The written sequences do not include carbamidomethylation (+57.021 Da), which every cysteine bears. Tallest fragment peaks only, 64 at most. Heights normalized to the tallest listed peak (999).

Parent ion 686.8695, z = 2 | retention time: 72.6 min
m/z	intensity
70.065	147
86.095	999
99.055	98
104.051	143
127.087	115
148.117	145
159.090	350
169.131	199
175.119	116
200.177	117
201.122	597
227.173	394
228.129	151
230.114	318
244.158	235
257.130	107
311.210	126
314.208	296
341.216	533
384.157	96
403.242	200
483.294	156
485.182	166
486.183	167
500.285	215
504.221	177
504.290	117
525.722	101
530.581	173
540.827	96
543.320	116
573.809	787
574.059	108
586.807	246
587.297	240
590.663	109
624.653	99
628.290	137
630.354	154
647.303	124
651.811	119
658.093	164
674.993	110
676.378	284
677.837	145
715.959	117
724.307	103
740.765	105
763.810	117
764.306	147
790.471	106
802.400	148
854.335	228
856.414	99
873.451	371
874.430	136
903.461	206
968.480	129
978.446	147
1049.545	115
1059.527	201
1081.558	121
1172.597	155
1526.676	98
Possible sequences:
1) SILWAANFEPPK: confident, 99%
Chemical formula: C66H97N15O17 | Calculated monoisotopic mass: 1371.7187 Da | Matched intensity: 36% | Backbone bonds with an ion: 6 of 11 | Protein match: Putative oxidoreductase (L484_016460, W9QXT2) | Position in protein: 195-206 | Observed mass: 1371.724 Da | Residues the ladder does not order: S1-I2, A6-F8, P10-K12
Matched peaks: imm P 70.07, imm L/I 86.10, imm W 159.09, b2 201.12, b3 314.21, y3 341.22, b4 500.29, y10 2+ 586.81, y7 802.40, y8-NH3 856.41, y8 873.45, b8 903.46, y9 1059.53, y10 1172.60

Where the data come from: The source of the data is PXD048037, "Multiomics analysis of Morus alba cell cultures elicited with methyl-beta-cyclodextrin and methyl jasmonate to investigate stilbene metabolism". The sample is from Morus alba. Protein digestion was performed with trypsin. Tandem mass spectra were obtained on 6550 iFunnel Q-TOF LC/MS by means of CID fragmentation.